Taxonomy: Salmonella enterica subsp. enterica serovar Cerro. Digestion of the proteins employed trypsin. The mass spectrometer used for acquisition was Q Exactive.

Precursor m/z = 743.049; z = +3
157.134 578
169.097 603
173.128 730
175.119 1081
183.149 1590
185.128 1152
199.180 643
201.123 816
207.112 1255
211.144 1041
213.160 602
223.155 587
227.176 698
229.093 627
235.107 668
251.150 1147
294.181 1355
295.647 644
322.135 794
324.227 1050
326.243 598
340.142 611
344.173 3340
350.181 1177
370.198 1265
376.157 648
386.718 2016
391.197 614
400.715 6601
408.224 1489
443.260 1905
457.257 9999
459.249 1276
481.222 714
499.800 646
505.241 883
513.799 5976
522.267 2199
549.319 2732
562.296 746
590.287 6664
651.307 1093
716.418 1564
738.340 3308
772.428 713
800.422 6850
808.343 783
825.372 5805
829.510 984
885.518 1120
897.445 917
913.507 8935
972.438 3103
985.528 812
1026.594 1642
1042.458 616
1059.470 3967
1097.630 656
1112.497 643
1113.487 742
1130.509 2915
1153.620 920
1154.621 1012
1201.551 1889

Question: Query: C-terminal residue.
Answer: Lysine, K.

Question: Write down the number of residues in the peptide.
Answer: 20 residues in total.

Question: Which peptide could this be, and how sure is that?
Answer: HLHAMPLLLAASFSSENNFK [firm, 99%]

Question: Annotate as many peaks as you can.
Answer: {"157.134": "int LA-CO", "183.149": "int PL-CO", "185.128": "int LA", "199.180": "int LL-CO", "207.112": "int SF-CO", "211.144": "int PL", "223.155": "a2", "227.176": "int LL", "229.093": "int NN", "235.107": "int SF", "251.150": "b2", "294.181": "y2", "295.647": "b5^2", "324.227": "int PLL", "340.142": "int HAM", "344.173": "b6^2", "370.198": "b3-H2O", "391.197": "y3-NH3", "400.715": "b7^2", "408.224": "y3", "457.257": "b8^2", "459.249": "b4", "505.241": "y4-NH3", "513.799": "b9^2", "522.267": "y4", "549.319": "b10^2", "590.287": "b5", "651.307": "y5", "738.340": "y6", "772.428": "a7", "800.422": "b7", "808.343": "y7-NH3", "825.372": "y7", "913.507": "b8", "972.438": "y8", "1026.594": "b9", "1059.470": "y9", "1097.630": "b10", "1112.497": "y10-H2O", "1113.487": "y10-NH3", "1130.509": "y10", "1201.551": "y11"}